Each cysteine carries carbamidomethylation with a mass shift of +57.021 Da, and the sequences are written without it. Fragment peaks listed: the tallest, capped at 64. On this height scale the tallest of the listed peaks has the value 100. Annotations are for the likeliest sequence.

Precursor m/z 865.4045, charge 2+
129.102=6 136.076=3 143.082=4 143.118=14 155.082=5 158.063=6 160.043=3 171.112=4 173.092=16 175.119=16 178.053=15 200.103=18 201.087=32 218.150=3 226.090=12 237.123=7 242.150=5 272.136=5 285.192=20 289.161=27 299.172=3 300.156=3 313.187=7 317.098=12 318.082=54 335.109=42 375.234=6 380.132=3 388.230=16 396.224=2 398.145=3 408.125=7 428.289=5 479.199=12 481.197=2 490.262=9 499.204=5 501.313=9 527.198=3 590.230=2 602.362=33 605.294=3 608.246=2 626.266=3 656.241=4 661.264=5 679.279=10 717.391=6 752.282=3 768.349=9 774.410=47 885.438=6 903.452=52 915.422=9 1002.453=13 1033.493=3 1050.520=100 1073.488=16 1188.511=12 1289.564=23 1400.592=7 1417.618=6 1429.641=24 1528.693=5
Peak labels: y1 +R at 175.119, y3 +TV at 375.234, y4 +D at 490.262, y5 +D at 605.294, y6 +Y at 768.349, y7 +F at 915.422, y8 +S at 1002.453, y9 +A at 1073.488, y10 +D at 1188.511, y11 +T at 1289.564, y12 +Q at 1417.618, b2 +AA at 143.082, b3 +G at 200.103, b4 +I at 313.187, y12-NH3 at 1400.592, a4 at 285.192, imm Y at 136.076
Call: AAGIQTDASFYDDTVR, 0.99
PTMs: none | Calculated monoisotopic mass: 1728.7955 Da | Backbone bonds with an ion: 13 of 15 | Species: Verticillium dahliae | Order not shown by the fragments: T14-V15

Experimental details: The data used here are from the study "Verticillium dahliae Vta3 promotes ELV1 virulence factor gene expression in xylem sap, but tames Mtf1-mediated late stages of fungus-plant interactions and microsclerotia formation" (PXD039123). The biological source of the sample is Verticillium dahliae JR2. The study examines how the transcription factor Vta3 of the tomato wilt fungus Verticillium dahliae controls virulence genes and the regulator Mtf1. For proteomics, GFP-Trap pull-downs from the wild type, a free-GFP strain and a Vta3-GFP strain tested whether Mtf1 co-purifies with Vta3. The sample: strain: JR2; material: mycelium; medium: potato dextrose medium; time: 5 days growth; extract: GFP-Trap pull-down eluate. Proteins were subjected to digestion with trypsin. These spectra were measured on Q Exactive HF. Fragment peaks have been charge-reduced to 1+ wherever their charge could be determined.